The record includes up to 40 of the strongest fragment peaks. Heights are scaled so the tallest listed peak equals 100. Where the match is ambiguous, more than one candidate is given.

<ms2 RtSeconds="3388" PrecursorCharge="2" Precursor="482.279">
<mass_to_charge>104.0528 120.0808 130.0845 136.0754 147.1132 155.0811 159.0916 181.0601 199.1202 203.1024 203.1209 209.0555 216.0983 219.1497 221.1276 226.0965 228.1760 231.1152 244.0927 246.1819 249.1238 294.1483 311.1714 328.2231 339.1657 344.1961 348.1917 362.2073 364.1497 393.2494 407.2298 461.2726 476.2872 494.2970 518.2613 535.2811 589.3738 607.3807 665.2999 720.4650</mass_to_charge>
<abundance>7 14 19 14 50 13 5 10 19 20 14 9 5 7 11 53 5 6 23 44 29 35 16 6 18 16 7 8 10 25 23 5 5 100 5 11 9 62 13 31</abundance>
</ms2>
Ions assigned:
m/z 120.0808: imm. F
m/z 130.0845: y_1-NH3
m/z 147.1132: y_1
m/z 216.0983: a_2
m/z 221.1276: internal-TF-CO
m/z 244.0927: b_2
m/z 246.1819: y_2
m/z 249.1238: internal-TF
m/z 328.2231: internal-LLT
m/z 339.1657: b_3-H2O
m/z 344.1961: internal-LTF-H2O
m/z 348.1917: internal-TFV
m/z 362.2073: internal-LTF
m/z 393.2494: y_3
m/z 461.2726: internal-LTFV
m/z 476.2872: y_4-H2O
m/z 494.2970: y_4
m/z 589.3738: y_5-H2O
m/z 607.3807: y_5
m/z 720.4650: y_6
Potential peptides:
1. ENLLTFVK 99%
Modifications: none
Explained intensity: 62%
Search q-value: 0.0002
From protein: protein disulfide-isomerase (EOD39_11832, A0A444UMM9)
Neutral mass: 962.543 Da
Residues whose order the peaks leave open: E1-N2

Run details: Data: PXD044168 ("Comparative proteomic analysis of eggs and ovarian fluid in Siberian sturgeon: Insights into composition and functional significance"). The sample was taken from Acipenser baerii. Protein cleavage by trypsin. Mass spectrometer: Orbitrap Exploris 480.